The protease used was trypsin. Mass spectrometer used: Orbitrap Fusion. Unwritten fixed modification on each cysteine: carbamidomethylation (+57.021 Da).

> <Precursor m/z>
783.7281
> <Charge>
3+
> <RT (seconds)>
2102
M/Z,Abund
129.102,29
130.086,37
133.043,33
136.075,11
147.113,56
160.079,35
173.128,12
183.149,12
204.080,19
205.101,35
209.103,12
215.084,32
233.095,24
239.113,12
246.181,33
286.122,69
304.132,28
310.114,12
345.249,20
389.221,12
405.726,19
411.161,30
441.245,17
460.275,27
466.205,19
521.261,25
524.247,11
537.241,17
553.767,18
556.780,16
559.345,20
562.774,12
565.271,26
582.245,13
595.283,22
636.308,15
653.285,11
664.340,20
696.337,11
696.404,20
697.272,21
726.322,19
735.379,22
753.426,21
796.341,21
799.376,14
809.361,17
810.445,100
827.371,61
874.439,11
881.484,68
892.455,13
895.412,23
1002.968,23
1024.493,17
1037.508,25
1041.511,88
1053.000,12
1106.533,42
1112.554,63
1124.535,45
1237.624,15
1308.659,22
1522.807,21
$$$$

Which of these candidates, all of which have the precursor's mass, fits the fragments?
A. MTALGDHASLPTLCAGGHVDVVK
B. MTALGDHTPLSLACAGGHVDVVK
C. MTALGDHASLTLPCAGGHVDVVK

Answer: B
Looking at matched b and y ions, we get 19 for A, 27 for B and 19 for C.

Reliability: high
Assignments:
m/z 129.10: y1-H2O
m/z 130.09: y1-NH3
m/z 133.04: immonium C(cam)
m/z 147.11: y1
m/z 173.13: y3^2
m/z 205.10: a2
m/z 215.08: b2-H2O
m/z 233.10: b2
m/z 239.11: int HT
m/z 246.18: y2
m/z 286.12: b3-H2O
m/z 304.13: b3
m/z 310.11: int GDH
m/z 345.25: y3
m/z 405.73: y8^2
m/z 411.16: int GDHT
m/z 441.25: y9^2
m/z 460.28: y4
m/z 521.26: y10^2
m/z 553.77: b11-H2O^2
m/z 556.78: y11^2
m/z 559.35: y5
m/z 562.77: b11^2
m/z 696.40: y6
m/z 726.32: b7
m/z 753.43: y7
m/z 799.38: a8
m/z 809.36: b8-H2O
m/z 810.45: y8
m/z 827.37: b8
m/z 881.48: y9
m/z 1002.97: b20^2
m/z 1024.49: y10-NH3
m/z 1037.51: b10
m/z 1041.51: y10
m/z 1106.53: b11-H2O
m/z 1112.55: y11
m/z 1124.54: b11
m/z 1237.62: b12
m/z 1308.66: b13
m/z 1522.81: y15